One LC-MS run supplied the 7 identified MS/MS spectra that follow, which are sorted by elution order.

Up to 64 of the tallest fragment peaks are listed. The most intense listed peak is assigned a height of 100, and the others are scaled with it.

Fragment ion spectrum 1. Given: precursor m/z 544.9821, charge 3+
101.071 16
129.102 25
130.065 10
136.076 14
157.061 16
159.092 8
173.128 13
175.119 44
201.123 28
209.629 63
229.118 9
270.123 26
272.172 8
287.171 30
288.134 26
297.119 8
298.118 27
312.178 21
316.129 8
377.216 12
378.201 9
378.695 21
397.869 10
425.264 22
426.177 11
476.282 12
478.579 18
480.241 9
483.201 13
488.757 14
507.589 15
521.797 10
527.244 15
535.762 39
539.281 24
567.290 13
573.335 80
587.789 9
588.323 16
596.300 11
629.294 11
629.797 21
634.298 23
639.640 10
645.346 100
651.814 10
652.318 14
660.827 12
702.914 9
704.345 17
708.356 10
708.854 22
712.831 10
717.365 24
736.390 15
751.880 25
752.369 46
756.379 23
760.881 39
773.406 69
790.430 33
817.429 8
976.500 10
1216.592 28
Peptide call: EVLKELGKYPVTTR
Probability correct: 90%
Peaks accounted for:
- y5, 573.34
- y1, 175.12
- y5++, 287.17
- a2, 201.12
- Imm-Y, 136.08
- y4, 476.28
- y3, 377.22
- b9-H2O++, 521.80
- b2, 229.12
- y12++, 702.91
Looks chimeric with: EWQGYLHR, charge 2, m/z 544.77; its peaks: y2 312.18, b2 316.13, y3 425.26, y4 588.32, y5 645.35, y6 773.41

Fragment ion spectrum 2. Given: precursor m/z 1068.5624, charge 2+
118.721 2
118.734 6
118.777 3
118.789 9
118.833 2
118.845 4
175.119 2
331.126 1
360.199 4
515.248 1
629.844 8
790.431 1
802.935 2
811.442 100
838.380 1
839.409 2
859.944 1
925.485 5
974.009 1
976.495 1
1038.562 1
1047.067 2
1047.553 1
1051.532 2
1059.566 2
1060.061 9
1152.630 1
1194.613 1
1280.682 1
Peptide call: LASQDPNLQNIPVRTEQGR
Probability correct: 90%
Peaks accounted for:
- y14++, 811.44
- y8-NH3, 925.49
- y3, 360.20
- y14-NH3++, 802.94
- precursor-H2O++, 1059.57
- y1, 175.12
- y17++, 976.50
- b11, 1194.61
- b5, 515.25
- y15-H2O++, 859.94
- internal SQD, 331.13
- y9-NH3, 1038.56
- y11-NH3, 1280.68

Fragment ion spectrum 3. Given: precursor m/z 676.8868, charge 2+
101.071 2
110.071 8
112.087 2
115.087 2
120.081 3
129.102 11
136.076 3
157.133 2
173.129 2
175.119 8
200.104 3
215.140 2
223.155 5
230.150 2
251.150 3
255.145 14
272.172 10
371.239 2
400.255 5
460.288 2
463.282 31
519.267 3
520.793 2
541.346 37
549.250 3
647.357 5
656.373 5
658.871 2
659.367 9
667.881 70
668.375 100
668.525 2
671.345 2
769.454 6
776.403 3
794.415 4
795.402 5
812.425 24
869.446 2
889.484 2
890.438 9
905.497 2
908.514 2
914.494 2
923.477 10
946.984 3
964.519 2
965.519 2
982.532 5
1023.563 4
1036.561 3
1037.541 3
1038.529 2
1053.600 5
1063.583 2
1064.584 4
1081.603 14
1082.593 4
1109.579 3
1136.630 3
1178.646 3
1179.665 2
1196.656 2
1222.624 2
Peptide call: QAIDRLDGLVPR
Probability correct: 99%
Peaks accounted for:
- precursor-NH3++, 668.38
- precursor-H2O++, 667.88
- y5, 541.35
- y8++, 463.28
- b7, 812.43
- y2-NH3, 255.15
- b10, 1081.60
- y2, 272.17
- y1, 175.12
- y7, 769.45
- b9, 982.53
- b7-NH3, 795.40
- a10, 1053.60
- y6, 656.37
- y9-NH3, 1023.56
- b7-H2O, 794.42
- b2, 200.10
- b11, 1178.65
- b10-H2O, 1063.58
- y3, 371.24
- b8, 869.45
- a1, 101.07
- Imm-R-NH3, 112.09
- y9++, 520.79
- b9-H2O, 964.52
Looks chimeric with: HIGEGKDAGEFLEKWTRG, charge 3, m/z 677.34; its peaks: b2 251.15, y4 519.27, y6 776.40, y7 889.48, y8 1036.56, y10 1222.62

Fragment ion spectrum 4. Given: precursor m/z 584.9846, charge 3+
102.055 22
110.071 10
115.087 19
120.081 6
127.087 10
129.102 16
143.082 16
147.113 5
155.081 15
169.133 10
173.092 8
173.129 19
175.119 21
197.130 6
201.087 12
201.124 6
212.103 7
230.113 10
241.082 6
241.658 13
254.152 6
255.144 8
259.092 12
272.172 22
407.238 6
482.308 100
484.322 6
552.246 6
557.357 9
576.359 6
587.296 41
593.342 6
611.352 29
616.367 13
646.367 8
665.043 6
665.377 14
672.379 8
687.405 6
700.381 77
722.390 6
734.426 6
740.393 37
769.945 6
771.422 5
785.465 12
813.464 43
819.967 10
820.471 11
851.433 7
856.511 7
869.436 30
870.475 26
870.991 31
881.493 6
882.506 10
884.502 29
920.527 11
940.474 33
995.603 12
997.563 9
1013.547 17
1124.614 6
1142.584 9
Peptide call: VRAMEILAEEEPLPR
Probability correct: 99%
Peaks accounted for:
- y4, 482.31
- b6, 700.38
- b7, 813.46
- b5, 587.30
- y6, 740.39
- y8, 940.47
- y7, 869.44
- b8, 884.50
- y5, 611.35
- Imm-E, 102.06
- y2, 272.17
- y1, 175.12
- b9, 1013.55
- y4++, 241.66
- internal AE, 201.09
- internal EE, 259.09
- a7, 785.47
- b10, 1142.58
- y2-NH3, 255.14
- internal AE-CO, 173.09
- a8, 856.51
- y7-H2O, 851.43
- b2-NH3++, 120.08
- y5-H2O, 593.34
- b7++, 407.24
- internal EE-H2O, 241.08
- y6-H2O, 722.39

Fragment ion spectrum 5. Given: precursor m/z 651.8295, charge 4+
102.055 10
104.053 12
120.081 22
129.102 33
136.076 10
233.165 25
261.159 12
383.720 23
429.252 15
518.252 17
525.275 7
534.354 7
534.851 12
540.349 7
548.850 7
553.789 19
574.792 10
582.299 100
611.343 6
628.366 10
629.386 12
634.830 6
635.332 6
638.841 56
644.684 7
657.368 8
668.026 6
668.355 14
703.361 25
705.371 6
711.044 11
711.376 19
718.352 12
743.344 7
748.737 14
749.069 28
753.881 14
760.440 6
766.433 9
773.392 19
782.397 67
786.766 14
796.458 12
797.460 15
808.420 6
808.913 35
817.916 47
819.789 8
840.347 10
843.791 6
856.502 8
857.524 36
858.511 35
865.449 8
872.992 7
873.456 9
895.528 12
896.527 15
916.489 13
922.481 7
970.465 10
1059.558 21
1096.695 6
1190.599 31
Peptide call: LFGFDYNIAGTEIGGPADYRGSRK
Probability correct: 90%
Peaks accounted for:
- y11++, 582.30
- y15++, 782.40
- y12++, 638.84
- y16++, 817.92
- y16-H2O++, 808.91
- y1-H2O, 129.10
- y13++, 703.36
- a2, 233.17
- y6++, 383.72
- Imm-F, 120.08
- y10++, 553.79
- y15-H2O++, 773.39
- y14++, 753.88
- b2, 261.16
- Imm-Y, 136.08
- b8, 970.47
- Imm-E, 102.06
- y6, 766.43
- y17-H2O++, 865.45
- b6, 743.34
- y18-H2O++, 922.48
- y9++, 525.28

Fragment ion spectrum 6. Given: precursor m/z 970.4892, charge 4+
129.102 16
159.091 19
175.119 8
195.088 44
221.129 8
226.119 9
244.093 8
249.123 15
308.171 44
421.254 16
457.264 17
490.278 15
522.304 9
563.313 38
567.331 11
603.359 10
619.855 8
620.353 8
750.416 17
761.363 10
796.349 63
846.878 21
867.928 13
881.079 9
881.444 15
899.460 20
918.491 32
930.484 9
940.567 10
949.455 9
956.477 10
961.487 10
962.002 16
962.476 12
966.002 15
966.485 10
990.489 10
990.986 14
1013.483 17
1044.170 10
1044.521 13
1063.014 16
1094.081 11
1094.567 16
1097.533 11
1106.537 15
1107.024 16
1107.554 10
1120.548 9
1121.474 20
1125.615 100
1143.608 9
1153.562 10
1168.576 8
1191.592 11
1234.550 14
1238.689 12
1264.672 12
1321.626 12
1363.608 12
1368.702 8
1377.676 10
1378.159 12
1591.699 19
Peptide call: GHLLTVEPQDSREGSGAYQVSWNELPFNSLHALAR
Probability correct: 90%
Peaks accounted for:
- y10, 1125.62
- b2, 195.09
- b3, 308.17
- y10++, 563.31
- y16-H2O++, 918.49
- Imm-W, 159.09
- b19++, 1013.48
- b7, 750.42
- b20++, 1063.01
- b4, 421.25
- b21++, 1106.54
- b17++, 867.93
- y11, 1238.69
- y5, 567.33
- b21-H2O++, 1097.53
- b6-H2O, 603.36
- y31+++, 1153.56
- internal PQ, 226.12
- b24+++, 881.08
- b5, 522.30
- b18++, 949.46
- y11++ M+1, 620.35
- y1, 175.12
- internal QD, 244.09
- y11++, 619.86

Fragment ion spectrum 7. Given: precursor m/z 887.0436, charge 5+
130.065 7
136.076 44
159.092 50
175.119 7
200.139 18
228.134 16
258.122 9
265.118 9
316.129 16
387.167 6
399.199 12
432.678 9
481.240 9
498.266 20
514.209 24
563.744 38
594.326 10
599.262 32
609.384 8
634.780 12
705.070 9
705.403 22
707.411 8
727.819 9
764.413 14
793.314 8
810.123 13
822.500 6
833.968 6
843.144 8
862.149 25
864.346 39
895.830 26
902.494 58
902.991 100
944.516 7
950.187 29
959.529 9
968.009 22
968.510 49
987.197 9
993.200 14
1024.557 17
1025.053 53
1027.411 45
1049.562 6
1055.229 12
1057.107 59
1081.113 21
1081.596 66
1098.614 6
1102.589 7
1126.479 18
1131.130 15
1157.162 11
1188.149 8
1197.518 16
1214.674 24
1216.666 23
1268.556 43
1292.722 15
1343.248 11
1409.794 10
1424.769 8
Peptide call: RNDDEYAYVAAWEYTGVDSLPVLHKEPLTFENVHLAIR
Probability correct: 90%
Peaks accounted for:
- y15++ M+1, 902.99
- y9-NH3, 1081.60
- y18++, 1057.11
- y15++, 902.49
- Imm-W, 159.09
- b8, 1027.41
- Imm-Y, 136.08
- b11, 1268.56
- b7, 864.35
- b9++, 563.74
- b10++, 599.26
- y25+++, 950.19
- y24+++, 895.83
- y23+++, 862.15
- b8++, 514.21
- y21++, 1214.67
- y12++, 705.40
- b9, 1126.48
- internal WE, 316.13
- b10, 1197.52
- y23++, 1292.72
- y26+++, 993.20
- y21+++, 810.12
- b11++, 634.78
- y27+++, 1055.23
- y24++, 1343.25
- y20++, 1157.16
- y12, 1409.79
- y18+++, 705.07
- b7++, 432.68
- internal AW, 258.12
- b12++, 727.82
- internal YT, 265.12
- y5, 609.38
- b6, 793.31
- y25++, 1424.77
- y22+++, 843.14
- y1, 175.12
- y29+++, 1102.59
- y9, 1098.61
- internal AWE, 387.17
- y7, 822.50
- y14++, 833.97

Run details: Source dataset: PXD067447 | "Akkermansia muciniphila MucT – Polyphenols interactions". The sample analysed here came from Akkermansia muciniphila ATCC BAA-835. The sample: strain: MucT (ATCC BAA-835); material: cells; medium: basal medium; treatment: vehicle control; time: 12 h. Peptides were produced with trypsin as the protease. Run on Orbitrap Exploris 480, fragmented with HCD.